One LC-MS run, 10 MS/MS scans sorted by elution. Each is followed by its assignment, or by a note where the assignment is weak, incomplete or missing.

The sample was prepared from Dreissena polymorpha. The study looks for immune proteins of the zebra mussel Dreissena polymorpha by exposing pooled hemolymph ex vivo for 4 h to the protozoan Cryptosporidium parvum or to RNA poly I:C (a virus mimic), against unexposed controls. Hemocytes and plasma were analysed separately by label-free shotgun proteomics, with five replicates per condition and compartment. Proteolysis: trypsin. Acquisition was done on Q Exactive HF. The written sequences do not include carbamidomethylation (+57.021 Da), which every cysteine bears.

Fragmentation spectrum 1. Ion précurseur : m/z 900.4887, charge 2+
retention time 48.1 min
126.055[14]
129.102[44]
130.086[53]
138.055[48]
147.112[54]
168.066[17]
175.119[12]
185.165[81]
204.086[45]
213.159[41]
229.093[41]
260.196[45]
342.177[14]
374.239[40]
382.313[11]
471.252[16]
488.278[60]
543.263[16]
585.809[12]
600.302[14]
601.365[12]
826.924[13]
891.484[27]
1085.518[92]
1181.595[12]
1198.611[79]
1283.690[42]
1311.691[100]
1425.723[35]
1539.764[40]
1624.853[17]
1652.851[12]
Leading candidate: LVENTERNELINNLK at M+1
ID confidence: almost certain
Modifications: none; Elemental formula: C76H131N23O27; Theoretical neutral mass: 1797.9585 Da; Intensity explained: 82%; Bonds covered: 7 of 14; Neutral mass: 1798.963 Da (M+1 peak)
Peaks accounted for:
147.112  y1 +K
260.196  y2 +L
374.239  y3 +N
488.278  y4 +N
601.365  y5 +I
213.159  b2 +LV
1085.518  b9
543.263  b9 2+
1198.611  b10 +L
1311.691  b11 +I
1425.723  b12 +N
1539.764  b13 +N
1652.851  b14 +L
826.924  b14 2+
129.102  y1-H2O
130.086  y1-NH3
471.252  y4-NH3
185.165  a2
1283.690  a11
1624.853  a14
229.093  int. NN
342.177  int. INN

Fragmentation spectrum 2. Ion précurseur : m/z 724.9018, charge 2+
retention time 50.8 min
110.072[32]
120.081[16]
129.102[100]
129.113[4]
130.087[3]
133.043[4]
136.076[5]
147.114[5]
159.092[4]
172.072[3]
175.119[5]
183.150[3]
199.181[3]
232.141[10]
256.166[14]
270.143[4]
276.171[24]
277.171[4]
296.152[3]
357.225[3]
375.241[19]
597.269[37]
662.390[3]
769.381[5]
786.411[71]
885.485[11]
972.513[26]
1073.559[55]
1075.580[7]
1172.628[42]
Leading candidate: FKVTSVPNLTEGR at M+1
ID confidence: almost certain
Modifications: none; Elemental formula: C64H106N18O20; Theoretical neutral mass: 1446.7831 Da; Intensity explained: 56%; Bonds covered: 7 of 12; Neutral mass: 1447.789 Da (M+1 peak)
Peaks accounted for:
175.119  y1 +R
232.141  y2 +G
786.411  y7
885.485  y8 +V
972.513  y9 +S
1073.559  y10 +T
1172.628  y11 +V
276.171  b2 +FK
375.241  b3 +V
662.390  b6 +TSV
769.381  y7-NH3
357.225  b3-H2O
120.081  F immonium
129.113  R immonium

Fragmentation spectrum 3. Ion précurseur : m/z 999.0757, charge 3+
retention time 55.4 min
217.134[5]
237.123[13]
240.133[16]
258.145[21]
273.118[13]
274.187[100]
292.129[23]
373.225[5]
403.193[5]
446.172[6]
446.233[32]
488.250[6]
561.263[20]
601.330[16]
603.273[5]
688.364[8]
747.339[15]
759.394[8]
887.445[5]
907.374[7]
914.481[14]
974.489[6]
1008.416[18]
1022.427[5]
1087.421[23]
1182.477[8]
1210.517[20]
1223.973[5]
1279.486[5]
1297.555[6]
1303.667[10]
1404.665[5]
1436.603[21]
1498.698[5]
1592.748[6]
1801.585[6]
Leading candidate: GVTYQSGQPFKDDCNDCTCWDGEVR at M+1
ID confidence: more likely than not
Close rivals: GVTYQSGQ[Deamidated]PFKDDCNDCTCWDGEVR [less likely]
The 1 Da shift has two readings: isotope or deamidation.
Neutral mass: 2994.205 Da (M+1 peak)
Peaks accounted for (best match):
274.187  y2 +VR
1022.427  y8
1182.477  y9 +C
1801.585  y14
1087.421  y17 2+ +PFK
258.145  b3 +GVT
1279.486  y10-H2O
240.133  b3-H2O
403.193  b4-H2O
273.118  int. QSG
373.225  int. PFK
488.250  int. PFKD
603.273  int. PFKDD

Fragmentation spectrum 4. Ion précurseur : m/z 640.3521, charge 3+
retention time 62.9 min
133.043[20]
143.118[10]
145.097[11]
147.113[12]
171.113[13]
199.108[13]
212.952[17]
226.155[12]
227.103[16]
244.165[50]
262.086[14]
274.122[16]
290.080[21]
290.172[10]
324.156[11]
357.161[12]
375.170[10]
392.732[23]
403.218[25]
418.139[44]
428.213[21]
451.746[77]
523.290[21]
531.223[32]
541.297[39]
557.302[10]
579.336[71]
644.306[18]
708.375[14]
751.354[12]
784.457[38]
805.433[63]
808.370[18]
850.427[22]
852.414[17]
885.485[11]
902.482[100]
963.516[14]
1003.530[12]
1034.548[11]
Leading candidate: ATISQDLVLATPSDKLPK, carrying a sodium ion in place of a proton (+21.982 Da) at an undetermined site
ID confidence: about even
Neutral mass: 1918.034 Da
Peaks accounted for:
147.113  y1 +K
244.165  y2 +P
784.457  y7
392.732  y7 2+
751.354  b7
850.427  b8 +V
963.516  b9 +L
1034.548  b10 +A
226.155  y2-H2O
145.097  a2

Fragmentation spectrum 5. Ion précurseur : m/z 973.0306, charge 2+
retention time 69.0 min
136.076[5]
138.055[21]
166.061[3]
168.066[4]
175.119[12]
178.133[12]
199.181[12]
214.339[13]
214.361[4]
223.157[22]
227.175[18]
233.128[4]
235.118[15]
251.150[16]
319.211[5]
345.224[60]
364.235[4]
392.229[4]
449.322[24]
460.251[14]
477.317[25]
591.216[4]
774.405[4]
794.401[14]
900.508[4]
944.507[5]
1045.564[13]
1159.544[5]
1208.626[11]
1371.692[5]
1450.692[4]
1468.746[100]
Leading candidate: IILHPYYTGLSNIN[Deamidated]GIR
ID confidence: almost certain
Modifications: deamidation on N14; Elemental formula: C90H141N23O25; Theoretical neutral mass: 1944.0469 Da; Intensity explained: 81%; Bonds covered: 10 of 16; Neutral mass: 1944.047 Da
Peaks accounted for:
175.119  y1 +R
345.224  y3 +GI
460.251  y4 +N[Deamidated]
774.405  y7 +SNI
944.507  y9 +GL
1045.564  y10 +T
1208.626  y11 +Y
1371.692  y12 +Y
1468.746  y13 +P
227.175  b2 +II
477.317  b4 +LH
794.401  y14-H2O 2+
199.181  a2
449.322  a4
223.157  int. LH-CO
235.118  int. HP
251.150  int. LH
364.235  int. ILH
136.076  Y immonium

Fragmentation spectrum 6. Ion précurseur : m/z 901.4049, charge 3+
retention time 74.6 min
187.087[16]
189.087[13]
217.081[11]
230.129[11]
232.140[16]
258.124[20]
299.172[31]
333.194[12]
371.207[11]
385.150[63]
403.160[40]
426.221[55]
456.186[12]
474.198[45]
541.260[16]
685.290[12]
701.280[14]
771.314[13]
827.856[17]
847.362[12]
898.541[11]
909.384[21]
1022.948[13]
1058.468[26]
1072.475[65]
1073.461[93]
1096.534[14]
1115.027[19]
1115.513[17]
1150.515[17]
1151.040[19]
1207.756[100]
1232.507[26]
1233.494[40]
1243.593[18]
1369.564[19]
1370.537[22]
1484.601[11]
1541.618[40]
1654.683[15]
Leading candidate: DTWALANLYIGNHCPQFCN[Deamidated]GHGR
ID confidence: about even
Close rivals: DTWALANLYIGN[Deamidated]HCPQFCNGHGR [about even]
The doubt is over which residue is modified.
Neutral mass: 2701.193 Da
Peaks accounted for (best match):
232.140  y2 +GR
426.221  y4 +GH
701.280  y6 +CN[Deamidated]
1073.461  y9 +PQF
1233.494  y10 +C
1370.537  y11 +H
1484.601  y12 +N
1541.618  y13 +G
771.314  y13 2+
1654.683  y14 +I
827.856  y14 2+
909.384  y15 2+ +Y
1022.948  y17 2+ +NL
1058.468  y18 2+ +A
1115.027  y19 2+ +L
1150.515  y20 2+ +A
217.081  b2 +DT
403.160  b3 +W
474.198  b4 +A
385.150  b3-H2O
456.186  b4-H2O
1072.475  b18-H2O 2+
189.087  a2
230.129  int. WA-CO
258.124  int. WA
299.172  int. LAN
371.207  int. WAL

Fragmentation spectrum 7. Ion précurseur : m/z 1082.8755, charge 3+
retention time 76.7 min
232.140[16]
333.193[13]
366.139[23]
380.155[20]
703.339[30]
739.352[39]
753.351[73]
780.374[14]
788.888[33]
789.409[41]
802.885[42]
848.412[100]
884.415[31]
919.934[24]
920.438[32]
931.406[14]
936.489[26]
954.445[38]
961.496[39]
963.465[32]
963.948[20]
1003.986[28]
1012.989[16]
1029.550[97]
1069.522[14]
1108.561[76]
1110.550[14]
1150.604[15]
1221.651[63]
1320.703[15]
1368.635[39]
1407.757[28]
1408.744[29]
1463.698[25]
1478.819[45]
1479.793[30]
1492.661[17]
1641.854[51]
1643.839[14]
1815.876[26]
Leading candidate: FRTPFGQQQYDHVYASVIFLPETSATSR at M+1
ID confidence: highly likely
Modifications: none; Elemental formula: C148H217N39O44; Theoretical neutral mass: 3244.5942 Da; Intensity explained: 53%; Bonds covered: 10 of 27; Neutral mass: 3245.605 Da (M+1 peak)
Peaks accounted for:
848.412  y8
961.496  y9 +L
1108.561  y10 +F
1221.651  y11 +I
1320.703  y12 +V
1407.757  y13 +S
1641.854  y15 +YA
1368.635  b11
753.351  b12 2+ +H
802.885  b13 2+ +V
884.415  b14 2+ +Y
919.934  b15 2+ +A
1012.989  b17 2+ +SV
1069.522  b18 2+ +I
954.445  b16-H2O 2+
1003.986  b17-H2O 2+
920.438  b15 2+ 13C

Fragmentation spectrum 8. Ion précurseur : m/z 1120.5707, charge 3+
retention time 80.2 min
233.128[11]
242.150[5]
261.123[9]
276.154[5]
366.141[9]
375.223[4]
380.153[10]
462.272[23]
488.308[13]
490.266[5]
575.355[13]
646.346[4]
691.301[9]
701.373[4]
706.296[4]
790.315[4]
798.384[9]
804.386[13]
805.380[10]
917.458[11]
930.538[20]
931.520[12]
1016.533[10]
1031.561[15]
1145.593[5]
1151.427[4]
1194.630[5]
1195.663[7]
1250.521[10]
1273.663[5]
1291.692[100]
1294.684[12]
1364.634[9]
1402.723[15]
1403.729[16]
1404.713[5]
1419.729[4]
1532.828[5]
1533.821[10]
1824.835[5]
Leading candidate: IKVYAPAFENCATEMVLQPYTGGSQILVEK at M+3
ID confidence: highly likely
Close rivals: IKVYAPAFEN[Deamidated]CATEMVLQPYTGGSQILVEK at M+2 [less likely]
The 1 Da shift has two readings: isotope or deamidation.
Modifications: only the fixed ones; Elemental formula: C151H238N36O46S2; Theoretical neutral mass: 3355.6832 Da; Intensity explained: 65%; Bonds covered: 10 of 29; Neutral mass: 3358.690 Da (M+3 peak)
Peaks accounted for (best match):
276.154  y2 +EK
375.223  y3 +V
488.308  y4 +L
930.538  y9
1031.561  y10 +T
1194.630  y11 +Y
1291.692  y12 +P
646.346  y12 2+
1419.729  y13 +Q
1532.828  y14 +L
575.355  b5
1824.835  b16
1273.663  y12-H2O
1402.723  y13-NH3
701.373  y13-H2O 2+
233.128  int. PY-CO
242.150  int. LQ
261.123  int. PY
462.272  int. KVYA
1403.729  y13-NH3 13C
1533.821  y14 13C

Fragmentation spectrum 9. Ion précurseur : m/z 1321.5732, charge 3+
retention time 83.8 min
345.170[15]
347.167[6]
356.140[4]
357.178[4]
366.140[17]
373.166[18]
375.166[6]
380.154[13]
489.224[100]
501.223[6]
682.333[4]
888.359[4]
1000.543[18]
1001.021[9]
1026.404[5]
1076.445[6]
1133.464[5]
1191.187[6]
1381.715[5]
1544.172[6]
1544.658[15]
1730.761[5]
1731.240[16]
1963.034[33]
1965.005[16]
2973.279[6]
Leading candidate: WWQPGGYPYNFALDDVYIGPPCTDNCNRN[Deamidated]GPCR at M+2
ID confidence: about even
Neutral mass: 3961.698 Da (M+2 peak)
Peaks accounted for:
489.224  y4
888.359  y15 2+
1133.464  y19 2+
1730.761  y30 2+
373.166  b2 +WW
501.223  b3 +Q
345.170  a2
375.166  int. PYN

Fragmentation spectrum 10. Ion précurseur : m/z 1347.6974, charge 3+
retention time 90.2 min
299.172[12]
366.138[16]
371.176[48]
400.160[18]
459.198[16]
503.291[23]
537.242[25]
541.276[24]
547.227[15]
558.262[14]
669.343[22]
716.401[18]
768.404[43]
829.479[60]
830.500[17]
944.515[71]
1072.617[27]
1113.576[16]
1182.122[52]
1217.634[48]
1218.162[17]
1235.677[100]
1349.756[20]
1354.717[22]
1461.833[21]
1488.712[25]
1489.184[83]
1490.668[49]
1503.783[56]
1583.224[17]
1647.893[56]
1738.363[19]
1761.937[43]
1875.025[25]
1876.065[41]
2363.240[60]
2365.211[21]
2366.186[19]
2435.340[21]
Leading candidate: WSGSFPICVAQVCIAPEYVLNGELLYKDLNVGSAIR at M+2
ID confidence: about even
Close rivals: WSGSFPICVAQ[Deamidated]VCIAPEYVLNGELLYKDLNVGSAIR at M+1 [less likely]
The 1 Da shift has two readings: isotope or deamidation.
Neutral mass: 4040.070 Da (M+2 peak)
Peaks accounted for (best match):
503.291  y5
716.401  y7 +NV
829.479  y8 +L
944.515  y9 +D
1072.617  y10 +K
1235.677  y11 +Y
1461.833  y13 +LL
1647.893  y15 +GE
1761.937  y16 +N
1875.025  y17 +L
2363.240  y21
1182.122  y21 2+
1217.634  y22 2+ +A
400.160  b4-H2O
547.227  b5-H2O
299.172  int. VAQ
459.198  int. CVAQ
541.276  int. PICVA